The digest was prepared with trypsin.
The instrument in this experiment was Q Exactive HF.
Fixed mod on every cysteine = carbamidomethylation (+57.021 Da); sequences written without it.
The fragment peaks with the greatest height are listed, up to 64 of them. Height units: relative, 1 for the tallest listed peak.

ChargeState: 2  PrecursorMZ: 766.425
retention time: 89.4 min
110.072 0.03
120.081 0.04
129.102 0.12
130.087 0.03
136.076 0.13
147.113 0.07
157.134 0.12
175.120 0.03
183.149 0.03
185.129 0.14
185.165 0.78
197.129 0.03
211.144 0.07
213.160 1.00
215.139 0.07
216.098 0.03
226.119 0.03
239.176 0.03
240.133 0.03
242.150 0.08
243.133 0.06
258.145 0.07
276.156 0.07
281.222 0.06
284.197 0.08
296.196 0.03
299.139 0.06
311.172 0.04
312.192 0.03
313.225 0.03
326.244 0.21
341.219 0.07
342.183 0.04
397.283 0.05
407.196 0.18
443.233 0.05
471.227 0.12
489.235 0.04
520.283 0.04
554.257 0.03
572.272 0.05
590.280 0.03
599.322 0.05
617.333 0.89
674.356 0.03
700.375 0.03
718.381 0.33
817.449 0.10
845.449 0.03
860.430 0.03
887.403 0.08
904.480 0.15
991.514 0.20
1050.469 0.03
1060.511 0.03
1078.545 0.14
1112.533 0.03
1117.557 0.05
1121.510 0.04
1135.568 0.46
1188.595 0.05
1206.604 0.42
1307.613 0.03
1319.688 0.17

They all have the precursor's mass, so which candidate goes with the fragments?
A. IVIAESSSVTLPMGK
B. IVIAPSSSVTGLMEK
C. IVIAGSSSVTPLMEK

Answer: C
Matches (b and y ions) = 8 for A, 10 for B and 16 for C.

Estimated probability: 99%
Fragment matches: 129.102 y1-H2O; 130.087 y1-NH3; 147.113 y1; 157.134 internal-IA-CO; 183.149 internal-PL-CO; 185.129 internal-IA; 185.165 a2; 211.144 internal-PL; 213.160 b2; 216.098 internal-AGS; 242.150 internal-IAG; 258.145 y2-H2O; 276.156 y2; 284.197 internal-VIA; 312.192 internal-TPL; 326.244 b3; 341.219 internal-VIAG; 342.183 internal-PLM; 397.283 b4; 407.196 y3; 443.233 internal-TPLM; 471.227 internal-PLME; 520.283 y4; 599.322 y5-H2O; 617.333 y5; 700.375 y6-H2O; 718.381 y6; 817.449 y7; 904.480 y8; 991.514 y9; 1078.545 y10; 1117.557 y11-H2O; 1135.568 y11; 1188.595 y12-H2O; 1206.604 y12; 1319.688 y13